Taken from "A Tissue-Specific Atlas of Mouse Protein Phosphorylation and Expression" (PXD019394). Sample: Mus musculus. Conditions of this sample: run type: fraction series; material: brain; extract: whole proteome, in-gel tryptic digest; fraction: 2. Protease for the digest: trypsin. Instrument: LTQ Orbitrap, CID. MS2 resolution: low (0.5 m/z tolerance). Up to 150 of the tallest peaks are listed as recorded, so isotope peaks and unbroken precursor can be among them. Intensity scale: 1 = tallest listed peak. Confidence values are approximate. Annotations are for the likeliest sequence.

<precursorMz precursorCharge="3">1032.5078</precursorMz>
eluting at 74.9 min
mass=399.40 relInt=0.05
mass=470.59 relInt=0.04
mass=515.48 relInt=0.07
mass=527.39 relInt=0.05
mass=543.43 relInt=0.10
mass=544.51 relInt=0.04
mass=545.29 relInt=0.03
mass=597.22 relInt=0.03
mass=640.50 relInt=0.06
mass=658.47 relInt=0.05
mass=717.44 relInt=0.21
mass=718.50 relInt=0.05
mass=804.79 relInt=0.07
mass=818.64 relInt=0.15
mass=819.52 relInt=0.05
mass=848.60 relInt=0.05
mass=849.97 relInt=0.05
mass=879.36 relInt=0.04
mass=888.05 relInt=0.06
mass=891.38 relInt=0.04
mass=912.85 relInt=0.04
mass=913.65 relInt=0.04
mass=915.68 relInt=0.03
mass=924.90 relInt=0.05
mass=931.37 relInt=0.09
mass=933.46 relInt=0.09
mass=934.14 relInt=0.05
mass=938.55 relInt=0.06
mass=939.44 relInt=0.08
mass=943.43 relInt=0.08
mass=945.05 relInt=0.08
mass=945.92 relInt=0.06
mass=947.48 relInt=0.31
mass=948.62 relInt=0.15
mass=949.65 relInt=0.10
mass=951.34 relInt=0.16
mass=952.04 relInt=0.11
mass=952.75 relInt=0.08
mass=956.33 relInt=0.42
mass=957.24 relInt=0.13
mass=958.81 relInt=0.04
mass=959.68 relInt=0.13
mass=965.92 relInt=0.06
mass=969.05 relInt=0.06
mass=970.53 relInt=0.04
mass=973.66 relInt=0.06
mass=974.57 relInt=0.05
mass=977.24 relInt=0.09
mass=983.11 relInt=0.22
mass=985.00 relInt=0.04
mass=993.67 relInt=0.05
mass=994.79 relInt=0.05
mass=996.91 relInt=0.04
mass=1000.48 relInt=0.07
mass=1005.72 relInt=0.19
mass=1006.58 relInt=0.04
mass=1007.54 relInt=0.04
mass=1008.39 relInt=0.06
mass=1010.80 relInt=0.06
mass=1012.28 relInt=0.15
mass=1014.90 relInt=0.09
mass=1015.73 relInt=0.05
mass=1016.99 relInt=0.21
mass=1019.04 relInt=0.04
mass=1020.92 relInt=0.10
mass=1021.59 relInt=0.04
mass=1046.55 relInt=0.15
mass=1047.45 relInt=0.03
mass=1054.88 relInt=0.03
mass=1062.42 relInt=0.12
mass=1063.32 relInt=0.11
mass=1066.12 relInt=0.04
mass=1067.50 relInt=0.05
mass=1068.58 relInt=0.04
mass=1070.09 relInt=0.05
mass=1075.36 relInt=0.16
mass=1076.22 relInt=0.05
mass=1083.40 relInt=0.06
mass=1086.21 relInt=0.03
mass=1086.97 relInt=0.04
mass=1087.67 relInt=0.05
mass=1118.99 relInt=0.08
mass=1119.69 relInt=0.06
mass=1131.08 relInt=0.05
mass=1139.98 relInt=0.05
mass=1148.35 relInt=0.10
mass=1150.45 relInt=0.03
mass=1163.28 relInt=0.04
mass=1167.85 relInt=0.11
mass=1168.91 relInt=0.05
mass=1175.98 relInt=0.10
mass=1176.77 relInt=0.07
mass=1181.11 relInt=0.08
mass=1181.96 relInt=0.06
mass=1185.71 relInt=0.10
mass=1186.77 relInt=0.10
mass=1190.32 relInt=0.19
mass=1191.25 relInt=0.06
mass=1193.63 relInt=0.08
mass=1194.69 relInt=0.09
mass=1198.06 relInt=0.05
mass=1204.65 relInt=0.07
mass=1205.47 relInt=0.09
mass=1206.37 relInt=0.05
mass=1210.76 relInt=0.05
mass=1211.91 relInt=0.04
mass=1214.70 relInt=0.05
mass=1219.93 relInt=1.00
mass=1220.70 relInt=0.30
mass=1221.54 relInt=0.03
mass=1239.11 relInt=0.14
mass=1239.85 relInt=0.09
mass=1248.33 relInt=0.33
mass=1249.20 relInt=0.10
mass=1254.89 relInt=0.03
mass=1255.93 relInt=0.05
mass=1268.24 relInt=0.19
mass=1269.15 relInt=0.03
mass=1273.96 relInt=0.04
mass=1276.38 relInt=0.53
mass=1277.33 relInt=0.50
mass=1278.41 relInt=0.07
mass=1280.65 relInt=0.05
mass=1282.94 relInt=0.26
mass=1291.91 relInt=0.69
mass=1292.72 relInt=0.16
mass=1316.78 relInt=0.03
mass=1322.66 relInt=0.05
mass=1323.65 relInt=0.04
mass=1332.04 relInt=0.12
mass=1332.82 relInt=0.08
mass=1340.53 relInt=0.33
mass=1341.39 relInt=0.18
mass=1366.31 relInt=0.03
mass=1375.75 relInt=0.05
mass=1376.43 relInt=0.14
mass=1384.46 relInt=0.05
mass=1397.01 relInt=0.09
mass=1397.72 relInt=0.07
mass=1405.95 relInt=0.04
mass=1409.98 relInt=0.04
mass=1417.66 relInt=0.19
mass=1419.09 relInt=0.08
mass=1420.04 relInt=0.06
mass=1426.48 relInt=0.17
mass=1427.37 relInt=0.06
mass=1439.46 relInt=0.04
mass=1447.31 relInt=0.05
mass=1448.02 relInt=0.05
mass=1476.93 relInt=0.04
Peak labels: 543.43 -> y5 | 717.44 -> y6 +C[+71.0371] | 818.64 -> y7 +T | 947.48 -> y8 +E | 1046.55 -> y9 +V | 1193.63 -> y10 +F | 1322.66 -> y11 +E | 956.33 -> y16²⁺ | 1005.72 -> y17²⁺ +V | 1062.42 -> y18²⁺ +L | 1118.99 -> y19²⁺ +L | 1175.98 -> y20²⁺ +D | 1219.93 -> y21²⁺ +S | 1276.38 -> y22²⁺ +I | 1340.53 -> y23²⁺ +Q | 1397.01 -> y24²⁺ +L | 658.47 -> b6 | 973.66 -> b9 +SDL | 1185.71 -> b11 +LV | 952.04 -> b17²⁺ | 1075.36 -> b19²⁺ +FV | 1190.32 -> b21²⁺ +ET | 544.51 -> y5 M+1 | 718.50 -> y6 M+1 | 819.52 -> y7 M+1 | 948.62 -> y8 M+1 | 1047.45 -> y9 M+1 | 1323.65 -> y11 M+1
Candidates, best first:
1. SDTLQISDLLVSESREEFVETC[+71.0371]PGELK (90%)
PTMs: propionamide on C22
Calculated monoisotopic mass: 3094.5016 Da
Mass error: -0.0 ppm
Intensity explained: 33%
Bond coverage: 16 of 26
Species: Mus musculus
Precursor neutral mass: 3094.502 Da